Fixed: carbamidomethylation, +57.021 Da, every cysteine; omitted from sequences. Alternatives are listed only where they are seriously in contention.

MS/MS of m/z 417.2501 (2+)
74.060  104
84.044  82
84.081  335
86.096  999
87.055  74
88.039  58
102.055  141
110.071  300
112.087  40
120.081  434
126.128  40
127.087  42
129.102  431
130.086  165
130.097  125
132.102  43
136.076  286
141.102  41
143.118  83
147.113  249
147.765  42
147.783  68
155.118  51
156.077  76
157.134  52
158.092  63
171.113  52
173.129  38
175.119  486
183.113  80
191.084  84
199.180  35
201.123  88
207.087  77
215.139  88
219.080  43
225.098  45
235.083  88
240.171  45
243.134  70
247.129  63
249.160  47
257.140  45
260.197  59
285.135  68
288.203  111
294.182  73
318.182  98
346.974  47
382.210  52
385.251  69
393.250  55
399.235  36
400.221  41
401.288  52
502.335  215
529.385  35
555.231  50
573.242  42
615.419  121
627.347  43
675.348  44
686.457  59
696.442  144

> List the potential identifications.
{"M(ox)AITLLR": "confident"}

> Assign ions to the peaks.
  175.12 y1
  288.20 y2
  401.29 y3
  502.34 y4
  615.42 y5
  686.46 y6
  219.08 b2
  158.09 y1-NH3
  191.08 a2
  385.25 parent-CH4SO++
  74.06 Imm-T
  86.10 Imm-L/I
  112.09 Imm-R-NH3

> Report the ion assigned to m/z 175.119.
The identity of the m/z 175.119 peak is y1: the last residue (R), charge 1+.

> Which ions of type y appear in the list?
y1, y2, y3, y4, y5 and y6.

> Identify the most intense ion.
m/z 86.096: Imm-L/I, the immonium ion of leucine or isoleucine.

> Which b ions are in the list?
b2.